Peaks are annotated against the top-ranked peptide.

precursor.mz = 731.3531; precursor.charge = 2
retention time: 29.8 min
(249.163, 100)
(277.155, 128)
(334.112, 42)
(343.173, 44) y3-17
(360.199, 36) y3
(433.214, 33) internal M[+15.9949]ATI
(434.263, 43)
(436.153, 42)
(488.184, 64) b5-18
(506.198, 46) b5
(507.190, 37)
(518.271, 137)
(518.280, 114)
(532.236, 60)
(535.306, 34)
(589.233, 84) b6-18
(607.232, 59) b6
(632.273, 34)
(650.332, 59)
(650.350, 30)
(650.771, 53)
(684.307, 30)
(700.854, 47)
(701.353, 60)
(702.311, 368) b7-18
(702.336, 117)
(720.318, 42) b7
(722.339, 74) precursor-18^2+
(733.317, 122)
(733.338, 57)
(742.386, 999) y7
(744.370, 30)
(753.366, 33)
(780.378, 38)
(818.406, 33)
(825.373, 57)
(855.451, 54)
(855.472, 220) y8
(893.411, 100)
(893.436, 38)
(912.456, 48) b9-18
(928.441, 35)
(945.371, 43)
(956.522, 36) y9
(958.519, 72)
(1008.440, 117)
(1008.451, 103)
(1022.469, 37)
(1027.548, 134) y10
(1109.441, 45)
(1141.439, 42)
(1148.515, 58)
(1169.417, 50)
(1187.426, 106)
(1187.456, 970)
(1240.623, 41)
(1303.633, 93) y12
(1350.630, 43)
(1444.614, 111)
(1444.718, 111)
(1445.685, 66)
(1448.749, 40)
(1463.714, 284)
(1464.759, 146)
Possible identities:
  TGQ[+0.9840]M[+15.9949]ATIPIGDQGR, probability 0.85
PTMs: deamidation on Q3 and oxidation on M4 | Intensity explained: 36% | Bonds covered: 6 of 13 | Precursor neutral mass: 1460.692 Da

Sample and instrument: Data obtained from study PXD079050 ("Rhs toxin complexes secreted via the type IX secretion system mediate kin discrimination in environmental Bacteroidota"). The specimen is from Chryseobacterium nematophagum. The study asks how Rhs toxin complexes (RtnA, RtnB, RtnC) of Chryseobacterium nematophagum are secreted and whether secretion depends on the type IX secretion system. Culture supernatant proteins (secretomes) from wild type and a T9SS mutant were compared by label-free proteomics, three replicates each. For digestion, trypsin was used. Instrument used: timsTOF HT.